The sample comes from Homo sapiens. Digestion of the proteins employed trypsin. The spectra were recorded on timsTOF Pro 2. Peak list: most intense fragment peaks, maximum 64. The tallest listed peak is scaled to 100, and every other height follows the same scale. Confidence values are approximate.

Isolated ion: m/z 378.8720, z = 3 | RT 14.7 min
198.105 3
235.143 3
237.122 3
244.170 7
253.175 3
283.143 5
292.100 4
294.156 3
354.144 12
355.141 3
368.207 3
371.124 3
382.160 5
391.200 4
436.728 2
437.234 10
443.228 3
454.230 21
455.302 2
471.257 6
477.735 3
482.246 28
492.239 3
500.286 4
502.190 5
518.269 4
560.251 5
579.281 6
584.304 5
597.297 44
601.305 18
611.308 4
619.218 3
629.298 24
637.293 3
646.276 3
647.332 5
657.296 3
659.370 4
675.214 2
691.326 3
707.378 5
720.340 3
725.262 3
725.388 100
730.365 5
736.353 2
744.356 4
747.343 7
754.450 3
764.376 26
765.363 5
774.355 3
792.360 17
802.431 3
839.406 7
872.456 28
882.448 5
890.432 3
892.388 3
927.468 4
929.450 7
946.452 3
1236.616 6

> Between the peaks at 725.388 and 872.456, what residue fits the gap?
Subtraction gives 147.068, which matches the residue mass of phenylalanine (F) (147.068).

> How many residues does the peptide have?
Peptide length = 9 residues.

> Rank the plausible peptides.
VYFKDTHPK (0.90)

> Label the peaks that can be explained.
[(244.170, "y2"), (597.297, "y5"), (725.388, "y6"), (872.456, "y7"), (436.728, "y7 2+"), (518.269, "y8 2+"), (579.281, "y5-H2O"), (707.378, "y6-H2O"), (736.353, "b6-H2O"), (235.143, "a2"), (492.239, "int(FKDT)")]

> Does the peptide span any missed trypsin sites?
Missed cleavage count: 1; located after K4.

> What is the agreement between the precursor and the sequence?
The calculated m/z is 378.8696, so the error is +6.4 ppm.

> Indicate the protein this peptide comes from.
NADH-cytochrome b5 reductase 3 (CYB5R3, P00387), residues 112 to 120.

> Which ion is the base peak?
That's y6 at m/z 725.388, in other words the last 6 residues (KDTHPK), charge 1+.